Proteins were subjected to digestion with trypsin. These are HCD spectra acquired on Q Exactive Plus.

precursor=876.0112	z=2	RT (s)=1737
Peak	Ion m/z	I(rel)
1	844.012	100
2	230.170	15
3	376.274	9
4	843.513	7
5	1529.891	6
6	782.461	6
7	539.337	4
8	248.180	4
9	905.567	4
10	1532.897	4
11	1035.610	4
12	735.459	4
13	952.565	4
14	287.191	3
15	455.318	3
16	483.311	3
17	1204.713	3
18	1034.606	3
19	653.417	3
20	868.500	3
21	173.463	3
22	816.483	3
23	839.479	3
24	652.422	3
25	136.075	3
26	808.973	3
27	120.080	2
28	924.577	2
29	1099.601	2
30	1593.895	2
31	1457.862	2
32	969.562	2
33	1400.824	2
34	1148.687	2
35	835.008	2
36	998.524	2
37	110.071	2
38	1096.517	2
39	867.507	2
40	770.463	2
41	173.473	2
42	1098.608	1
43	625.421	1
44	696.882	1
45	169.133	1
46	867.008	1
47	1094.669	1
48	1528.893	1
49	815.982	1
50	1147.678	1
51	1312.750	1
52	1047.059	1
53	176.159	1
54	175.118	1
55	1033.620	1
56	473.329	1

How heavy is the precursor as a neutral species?
A neutral mass of 1750.008 Da follows from (m/z − 1.00728) × 2.

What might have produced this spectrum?
1) (+229.16)-GPVGLEGLM(+15.99)IYK(+229.16) (prob. 99%)

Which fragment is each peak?
376.274: y1, 539.337: y2, 652.422: y3, 969.562: y6, 1098.608: y7, 287.191: b1, 483.311: b3, 653.417: b5, 782.461: b6, 839.479: b7, 952.565: b8, 1099.601: b9, 735.459: y4-CH4SO, 905.567: y6-CH4SO, 1034.606: y7-CH4SO, 1204.713: y9-CH4SO, 1400.824: y11-CH4SO, 1148.687: b10-CH4SO, 455.318: a3, 625.421: a5, 844.012: precursor-CH4SO++, 867.008: precursor-H2O++, 136.075: immonium Y, 230.170: cleaved tag, 867.507: precursor-H2O++ isotope, 1035.610: y7-CH4SO isotope

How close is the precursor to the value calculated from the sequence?
The mass error is -1.5 ppm, as the calculated m/z is 876.0125.

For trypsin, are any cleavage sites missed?
Zero.